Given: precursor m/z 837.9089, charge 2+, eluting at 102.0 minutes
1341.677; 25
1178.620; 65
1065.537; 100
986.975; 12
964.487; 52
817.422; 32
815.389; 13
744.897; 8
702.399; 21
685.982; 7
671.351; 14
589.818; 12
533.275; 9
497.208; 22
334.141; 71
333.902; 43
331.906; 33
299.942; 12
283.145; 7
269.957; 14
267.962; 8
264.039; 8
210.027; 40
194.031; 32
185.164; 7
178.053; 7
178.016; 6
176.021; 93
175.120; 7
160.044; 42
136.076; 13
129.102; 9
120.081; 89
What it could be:
* DAFYLTFDNKEVGR (90%)
* DAFYITFDNKEVGR (10%)
Theoretical neutral mass: 1673.8049 Da
Error: -1.0 ppm
Intensity explained: 57%
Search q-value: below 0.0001
Neutral mass: 1673.803 Da
Peak annotations (best match):
120.081: immonium F
136.076: immonium Y
175.120: y_1+
334.141: b_3+
497.208: b_4+
533.275: y_9++
589.818: y_10++
671.351: y_11++
702.399: y_6+
817.422: y_7+
964.487: y_8+
1065.537: y_9+
1178.620: y_10+
1341.677: y_11+

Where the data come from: The protease used was trypsin. Recorded on Q Exactive.